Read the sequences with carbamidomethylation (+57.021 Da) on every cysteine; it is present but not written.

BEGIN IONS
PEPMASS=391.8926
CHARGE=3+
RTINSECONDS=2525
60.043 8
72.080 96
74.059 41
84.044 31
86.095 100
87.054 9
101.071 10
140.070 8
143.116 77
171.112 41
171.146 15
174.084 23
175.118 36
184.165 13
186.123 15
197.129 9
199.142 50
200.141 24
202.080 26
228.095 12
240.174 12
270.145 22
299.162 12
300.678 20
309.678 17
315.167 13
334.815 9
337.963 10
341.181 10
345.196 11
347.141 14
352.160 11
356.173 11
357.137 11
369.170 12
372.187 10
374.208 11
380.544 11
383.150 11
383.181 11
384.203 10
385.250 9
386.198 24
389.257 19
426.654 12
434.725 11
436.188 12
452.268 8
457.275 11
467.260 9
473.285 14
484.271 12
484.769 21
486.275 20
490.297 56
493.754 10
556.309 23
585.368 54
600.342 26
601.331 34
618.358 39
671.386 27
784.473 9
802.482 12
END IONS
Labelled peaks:
86.10 imm L/I
72.08 imm V
143.12 a2
490.30 y4
74.06 imm T
171.11 b2
618.36 y5
175.12 y1
601.33 y5-17
84.04 imm Q-17
671.39 y6-18
600.34 y5-18
202.08 int(SN)
556.31 b6
300.68 y5-18(2+)
389.26 y3
309.68 y5(2+)
186.12 y3-18(2+)
315.17 int(SNL)
802.48 y7
345.20 y6(2+)
101.07 imm Q
372.19 b4
87.05 imm N
467.26 b5-18
784.47 y7-18
60.04 imm S
Putative peptide: AVSNLAQTTLR
Confidence in the match: 99%
Mods: none
Chemical formula: C49H88N16O17
Theoretical neutral mass: 1172.6513 Da
Mass error: +3.9 ppm
Share of listed intensity explained: 59%
Backbone bonds with an ion: 7 of 10
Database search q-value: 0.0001
From protein: Phosphoesterase (hflC, I3R2N0)
Position in protein: 119-129
Order not shown by the fragments: A1-V2, S3-N4, T9-L10

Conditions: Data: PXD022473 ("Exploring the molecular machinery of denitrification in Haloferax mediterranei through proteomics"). Sample organism: Haloferax mediterranei ATCC 33500. Digested with trypsin. Ion dissociation was performed by CID.